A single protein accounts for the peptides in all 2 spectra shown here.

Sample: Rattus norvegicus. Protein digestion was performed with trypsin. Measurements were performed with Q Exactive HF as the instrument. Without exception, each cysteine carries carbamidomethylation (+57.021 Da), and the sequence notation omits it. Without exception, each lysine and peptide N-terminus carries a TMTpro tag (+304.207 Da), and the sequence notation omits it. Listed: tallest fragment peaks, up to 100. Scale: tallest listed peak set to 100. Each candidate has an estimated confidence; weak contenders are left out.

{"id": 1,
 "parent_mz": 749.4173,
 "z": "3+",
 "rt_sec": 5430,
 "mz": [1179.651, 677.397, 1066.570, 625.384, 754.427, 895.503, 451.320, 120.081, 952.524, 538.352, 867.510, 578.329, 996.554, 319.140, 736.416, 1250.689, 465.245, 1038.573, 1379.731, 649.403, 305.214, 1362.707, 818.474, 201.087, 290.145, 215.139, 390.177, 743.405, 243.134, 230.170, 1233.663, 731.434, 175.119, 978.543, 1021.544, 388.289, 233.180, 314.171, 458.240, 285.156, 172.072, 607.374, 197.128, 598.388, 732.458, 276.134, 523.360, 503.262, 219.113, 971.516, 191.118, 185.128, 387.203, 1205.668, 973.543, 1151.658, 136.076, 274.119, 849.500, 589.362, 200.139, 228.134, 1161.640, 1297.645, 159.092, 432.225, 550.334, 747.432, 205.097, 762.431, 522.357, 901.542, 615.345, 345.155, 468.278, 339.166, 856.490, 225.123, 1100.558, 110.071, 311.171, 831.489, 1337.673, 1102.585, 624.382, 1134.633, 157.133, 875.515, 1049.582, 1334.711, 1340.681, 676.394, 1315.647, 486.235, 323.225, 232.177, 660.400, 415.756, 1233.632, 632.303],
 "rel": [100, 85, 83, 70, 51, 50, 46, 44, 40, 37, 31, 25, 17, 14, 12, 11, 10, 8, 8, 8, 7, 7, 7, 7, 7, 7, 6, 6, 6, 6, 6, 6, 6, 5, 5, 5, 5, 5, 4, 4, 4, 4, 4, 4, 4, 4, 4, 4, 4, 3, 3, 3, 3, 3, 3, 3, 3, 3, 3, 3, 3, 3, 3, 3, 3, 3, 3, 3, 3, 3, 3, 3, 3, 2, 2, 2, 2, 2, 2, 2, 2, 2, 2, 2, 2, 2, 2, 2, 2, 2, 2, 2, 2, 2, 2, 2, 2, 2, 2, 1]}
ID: CLVAFGNLAELESSK, confident
Explained peaks: immonium F (120.081); int(LA-CO) (157.133); int(GN) (172.072); int(LA) (185.128); int(AF-CO) (191.118); int(NL-CO) (200.139); int(AE) (201.087); int(FG) (205.097); int(EL-CO) (215.139); int(AF) (219.113); int(EL-H2O) (225.123); int(NL) (228.134); int(EL) (243.134); int(AFG) (276.134); int(GNL) (285.156); cleaved tag (305.214); int(LAE) (314.171); int(FGN) (319.140); int(AFGN) (390.177); int(FGNL) (432.225); y1 (451.320); b1 (465.245); y2 (538.352); a2 (550.334); b2 (578.329); y3-H2O (607.374); y3 (625.384); a3 (649.403); b3 (677.397); y4-H2O (736.416); precursor-H2O³⁺ (743.405); y4 (754.427); y5-H2O (849.500); y5 (867.510); b5 (895.503); b6 (952.524); y6-H2O (978.543); y6 (996.554); a7 (1038.573); y7-H2O (1049.582); b7 (1066.570); a8 (1151.658); b8-H2O (1161.640); b8 (1179.651); b9-NH3 (1233.663); b9 (1250.689); y10-NH3 (1334.711); b10-NH3 (1362.707); b10 (1379.731)

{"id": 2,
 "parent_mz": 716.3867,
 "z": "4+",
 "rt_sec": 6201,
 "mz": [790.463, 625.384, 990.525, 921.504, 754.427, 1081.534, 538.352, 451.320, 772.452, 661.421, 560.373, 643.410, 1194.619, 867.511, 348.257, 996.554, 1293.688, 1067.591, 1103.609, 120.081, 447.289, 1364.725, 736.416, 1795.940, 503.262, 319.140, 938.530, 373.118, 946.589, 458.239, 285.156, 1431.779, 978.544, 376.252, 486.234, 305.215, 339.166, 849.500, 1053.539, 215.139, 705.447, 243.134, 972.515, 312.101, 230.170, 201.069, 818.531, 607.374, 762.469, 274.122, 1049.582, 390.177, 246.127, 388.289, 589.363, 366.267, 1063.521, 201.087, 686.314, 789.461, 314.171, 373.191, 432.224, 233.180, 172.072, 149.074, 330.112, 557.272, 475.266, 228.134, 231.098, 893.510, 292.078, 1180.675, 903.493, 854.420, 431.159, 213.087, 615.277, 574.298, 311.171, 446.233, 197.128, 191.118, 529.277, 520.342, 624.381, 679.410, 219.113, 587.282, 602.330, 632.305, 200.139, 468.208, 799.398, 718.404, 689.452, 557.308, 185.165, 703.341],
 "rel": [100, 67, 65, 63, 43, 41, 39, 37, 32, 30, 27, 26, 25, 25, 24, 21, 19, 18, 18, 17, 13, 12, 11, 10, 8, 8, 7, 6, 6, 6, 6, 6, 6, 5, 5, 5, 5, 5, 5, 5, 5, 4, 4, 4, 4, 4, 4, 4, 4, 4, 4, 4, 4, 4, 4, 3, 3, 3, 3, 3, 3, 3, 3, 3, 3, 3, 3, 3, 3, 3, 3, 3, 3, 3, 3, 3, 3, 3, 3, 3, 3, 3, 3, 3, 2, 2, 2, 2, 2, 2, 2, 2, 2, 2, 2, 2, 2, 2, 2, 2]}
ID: AALTEMCLVAFGNLAELESSK, confident
Explained peaks: immonium F (120.081); int(GN) (172.072); int(AF-CO) (191.118); int(LT-H2O) (197.128); int(NL-CO) (200.139); int(AE) (201.087); int(TE-H2O) (213.087); int(LT) (215.139); int(AF) (219.113); int(NL) (228.134); int(TE) (231.098); int(EL) (243.134); int(CL-CO) (246.127); int(CL) (274.122); int(GNL) (285.156); int(MC) (292.078); cleaved tag (305.215); int(LAE) (314.171); int(FGN) (319.140); a1 (348.257); int(CLV) (373.191); b1 (376.252); int(AFGN) (390.177); int(FGNL) (432.224); b2 (447.289); y1 (451.320); y2-H2O (520.342); y2 (538.352); b3 (560.373); y3-H2O (607.374); y3 (625.384); b4-H2O (643.410); b4 (661.421); y4-H2O (736.416); y4 (754.427); a5 (762.469); b5-H2O (772.452); b5 (790.463); y5-H2O (849.500); y5 (867.511); a6 (893.510); b6-H2O (903.493); b6 (921.504); y6-H2O (978.544); y6 (996.554); y7-H2O (1049.582); a7 (1053.539); b7-H2O (1063.521); y7 (1067.591); b7 (1081.534); y8 (1180.675); b8 (1194.619); b9 (1293.688); b10 (1364.725); b14 (1795.940)

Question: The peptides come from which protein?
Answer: Rap1 GTPase-GDP dissociation stimulator 1 (Rap1gds1, A0A0G2K1D2).

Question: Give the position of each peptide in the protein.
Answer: AALTEMCLVAFGNLAELESSK (196-216), CLVAFGNLAELESSK (202-216).

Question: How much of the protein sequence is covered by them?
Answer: 21 of 607 amino acid residues (3%).